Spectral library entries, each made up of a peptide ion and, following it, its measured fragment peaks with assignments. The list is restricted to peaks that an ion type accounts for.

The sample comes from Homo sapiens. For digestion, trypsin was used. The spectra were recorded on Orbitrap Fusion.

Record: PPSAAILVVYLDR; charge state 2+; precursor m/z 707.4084
136.076  799 "Imm-Y"
175.119  1000 "y1"
327.169  530 "internal PSAA"
553.336  289 "internal PSAAIL"
566.294  319 "y4"
658.889  449 "y12(2+)"
665.363  470 "y5"
749.469  301 "b8"
764.434  867 "y6"
877.515  835 "y7"
990.605  451 "y8"
1061.654  513 "y9"
1219.702  642 "y11"
1316.774  609 "y12"
How sure: near certain, 99%

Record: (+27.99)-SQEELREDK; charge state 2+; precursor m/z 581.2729
116.034  41 "b1"
129.102  435 "y1-18"
130.086  360 "y1-17"
147.113  576 "y1"
216.098  203 "a2"
226.082  548 "b2-18"
241.083  184 "internal EE-18"
244.093  585 "b2"
259.093  63 "internal EE"
262.140  585 "y2"
345.143  43 "a3"
355.126  178 "b3-18"
356.111  66 "b3-17"
373.137  281 "b3"
391.183  99 "y3"
395.211  128 "y6(2+)"
401.179  57 "internal RED"
450.727  108 "y7-18(2+)"
459.732  184 "y7(2+)"
484.167  83 "b4-18"
502.179  151 "b4"
514.266  117 "internal LRED"
514.751  79 "y8-18(2+)"
515.251  260 "y8-17(2+)"
523.755  49 "y8(2+)"
529.273  170 "y4-18"
530.262  80 "y4-17"
547.286  497 "y4"
572.272  352 "parent-18(2+)"
572.766  836 "parent-17(2+)"
642.363  170 "y5-18"
660.371  723 "y5"
789.414  1000 "y6"
918.456  777 "y7"
997.430  73 "b8-18"
998.413  128 "b8-17"
1015.437  677 "b8"
How sure: very likely, 90%